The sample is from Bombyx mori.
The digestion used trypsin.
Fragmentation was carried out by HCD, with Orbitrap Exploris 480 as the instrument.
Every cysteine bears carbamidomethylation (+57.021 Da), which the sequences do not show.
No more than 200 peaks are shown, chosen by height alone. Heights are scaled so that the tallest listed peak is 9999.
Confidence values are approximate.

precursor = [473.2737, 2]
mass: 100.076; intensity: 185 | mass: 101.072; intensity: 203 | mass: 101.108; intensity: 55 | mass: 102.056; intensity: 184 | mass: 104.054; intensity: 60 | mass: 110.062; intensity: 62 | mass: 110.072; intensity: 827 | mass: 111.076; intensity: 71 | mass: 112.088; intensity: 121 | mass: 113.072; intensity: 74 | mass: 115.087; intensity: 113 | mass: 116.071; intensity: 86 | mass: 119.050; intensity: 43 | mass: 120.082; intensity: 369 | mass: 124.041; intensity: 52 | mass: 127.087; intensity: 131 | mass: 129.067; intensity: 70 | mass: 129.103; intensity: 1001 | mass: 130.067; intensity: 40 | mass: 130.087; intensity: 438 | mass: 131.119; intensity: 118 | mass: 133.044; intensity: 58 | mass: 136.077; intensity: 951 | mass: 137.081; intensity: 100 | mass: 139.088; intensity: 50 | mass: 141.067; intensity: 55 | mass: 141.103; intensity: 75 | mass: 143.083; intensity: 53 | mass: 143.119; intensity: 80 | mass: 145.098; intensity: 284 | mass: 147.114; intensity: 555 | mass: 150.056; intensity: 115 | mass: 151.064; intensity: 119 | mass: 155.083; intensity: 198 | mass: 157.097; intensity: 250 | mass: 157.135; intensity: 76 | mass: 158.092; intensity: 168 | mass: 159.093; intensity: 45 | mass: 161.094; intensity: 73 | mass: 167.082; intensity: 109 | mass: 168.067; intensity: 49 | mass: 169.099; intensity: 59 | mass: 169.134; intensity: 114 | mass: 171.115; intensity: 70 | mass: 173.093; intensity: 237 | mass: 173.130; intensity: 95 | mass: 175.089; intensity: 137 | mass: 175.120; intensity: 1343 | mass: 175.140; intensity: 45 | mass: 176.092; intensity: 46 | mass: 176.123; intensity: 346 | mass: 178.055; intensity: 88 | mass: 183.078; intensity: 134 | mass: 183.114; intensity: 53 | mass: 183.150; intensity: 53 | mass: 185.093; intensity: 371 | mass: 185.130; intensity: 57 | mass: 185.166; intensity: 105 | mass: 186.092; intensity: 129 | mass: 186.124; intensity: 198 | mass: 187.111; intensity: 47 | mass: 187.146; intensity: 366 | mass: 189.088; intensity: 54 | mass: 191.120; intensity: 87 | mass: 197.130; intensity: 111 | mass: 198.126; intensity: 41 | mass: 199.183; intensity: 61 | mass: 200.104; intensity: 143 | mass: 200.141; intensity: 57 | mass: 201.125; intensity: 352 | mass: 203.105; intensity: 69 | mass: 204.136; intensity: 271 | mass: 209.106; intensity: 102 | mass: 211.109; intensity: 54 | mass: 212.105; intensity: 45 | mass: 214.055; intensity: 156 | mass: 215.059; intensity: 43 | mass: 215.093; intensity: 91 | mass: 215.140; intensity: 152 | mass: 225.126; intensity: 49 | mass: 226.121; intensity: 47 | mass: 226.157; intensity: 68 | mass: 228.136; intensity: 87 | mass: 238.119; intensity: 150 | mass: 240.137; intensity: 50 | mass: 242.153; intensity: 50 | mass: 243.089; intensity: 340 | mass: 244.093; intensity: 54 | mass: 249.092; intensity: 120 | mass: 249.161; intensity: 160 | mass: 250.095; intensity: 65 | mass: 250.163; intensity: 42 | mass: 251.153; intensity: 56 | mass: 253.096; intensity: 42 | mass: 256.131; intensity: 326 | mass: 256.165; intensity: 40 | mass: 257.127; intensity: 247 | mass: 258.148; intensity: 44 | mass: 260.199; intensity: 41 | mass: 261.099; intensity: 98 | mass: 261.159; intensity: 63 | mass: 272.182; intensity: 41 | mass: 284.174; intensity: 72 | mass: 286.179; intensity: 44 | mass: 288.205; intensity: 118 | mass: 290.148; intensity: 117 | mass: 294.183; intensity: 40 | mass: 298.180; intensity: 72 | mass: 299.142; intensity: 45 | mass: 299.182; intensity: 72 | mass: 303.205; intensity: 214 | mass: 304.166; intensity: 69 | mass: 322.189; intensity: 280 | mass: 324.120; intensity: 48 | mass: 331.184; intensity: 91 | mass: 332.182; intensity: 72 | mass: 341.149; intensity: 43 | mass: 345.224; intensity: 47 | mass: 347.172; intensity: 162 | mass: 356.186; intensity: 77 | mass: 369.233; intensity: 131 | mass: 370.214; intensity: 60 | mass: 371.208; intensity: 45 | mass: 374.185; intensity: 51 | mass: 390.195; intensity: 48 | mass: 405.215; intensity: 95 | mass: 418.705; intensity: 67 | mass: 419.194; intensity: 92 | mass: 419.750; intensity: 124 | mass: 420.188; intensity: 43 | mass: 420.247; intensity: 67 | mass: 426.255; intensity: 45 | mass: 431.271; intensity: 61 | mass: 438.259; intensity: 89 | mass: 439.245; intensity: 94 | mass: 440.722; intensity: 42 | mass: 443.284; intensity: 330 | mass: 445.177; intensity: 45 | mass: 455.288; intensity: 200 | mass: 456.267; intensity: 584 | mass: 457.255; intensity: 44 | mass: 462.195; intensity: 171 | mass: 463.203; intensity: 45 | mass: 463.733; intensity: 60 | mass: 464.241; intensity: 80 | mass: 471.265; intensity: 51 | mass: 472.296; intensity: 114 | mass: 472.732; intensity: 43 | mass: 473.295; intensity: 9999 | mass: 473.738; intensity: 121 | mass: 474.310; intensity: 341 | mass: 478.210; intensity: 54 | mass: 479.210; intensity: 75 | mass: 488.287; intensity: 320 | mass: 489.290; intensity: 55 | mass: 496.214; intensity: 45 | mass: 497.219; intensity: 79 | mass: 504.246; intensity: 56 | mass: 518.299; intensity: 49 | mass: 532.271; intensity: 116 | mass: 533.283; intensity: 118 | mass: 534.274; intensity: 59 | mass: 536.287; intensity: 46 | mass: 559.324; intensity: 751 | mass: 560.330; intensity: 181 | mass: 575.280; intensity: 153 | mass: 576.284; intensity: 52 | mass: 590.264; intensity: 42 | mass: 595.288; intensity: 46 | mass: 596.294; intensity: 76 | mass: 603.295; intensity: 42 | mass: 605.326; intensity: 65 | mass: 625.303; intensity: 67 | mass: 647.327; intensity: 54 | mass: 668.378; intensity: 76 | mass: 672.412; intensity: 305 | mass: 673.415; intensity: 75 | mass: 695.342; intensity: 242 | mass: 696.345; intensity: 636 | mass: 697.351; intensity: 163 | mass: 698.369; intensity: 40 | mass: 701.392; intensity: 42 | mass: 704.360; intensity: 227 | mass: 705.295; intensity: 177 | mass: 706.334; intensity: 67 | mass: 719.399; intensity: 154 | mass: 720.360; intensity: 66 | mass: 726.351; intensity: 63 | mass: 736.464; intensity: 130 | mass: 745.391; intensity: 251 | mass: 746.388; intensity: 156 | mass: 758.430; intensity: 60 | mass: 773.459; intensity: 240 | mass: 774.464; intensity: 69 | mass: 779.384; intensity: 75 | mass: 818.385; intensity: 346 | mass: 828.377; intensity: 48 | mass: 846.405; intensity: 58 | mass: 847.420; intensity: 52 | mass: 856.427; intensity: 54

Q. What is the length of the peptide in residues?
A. The peptide has 10 residues.

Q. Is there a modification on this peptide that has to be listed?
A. No modification to report.

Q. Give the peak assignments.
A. y1-H2O = 129.103 | y6 = 559.324 | y1 = 147.114 | y1-NH3 = 130.087 | b3-H2O = 256.131 | y5 = 488.287 | y7 = 672.412 | a2 = 145.098 | y2 = 204.136 | y8 = 773.459 | b2 = 173.093 | y3 = 303.205 | immonium Q = 101.072 | b2-H2O = 155.083 | y2-H2O = 186.124 | y6 iso1 = 560.330 | y7 iso1 = 673.415 | y8 iso1 = 774.464 | y5 iso1 = 489.290 | immonium K = 101.108 | y5-NH3 = 471.265 | y2-NH3 = 187.111 | y3-NH3 = 286.179

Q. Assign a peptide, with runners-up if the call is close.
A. ATTLAGQVGK
Confidence: secure, 99%
Other possibilities: n/a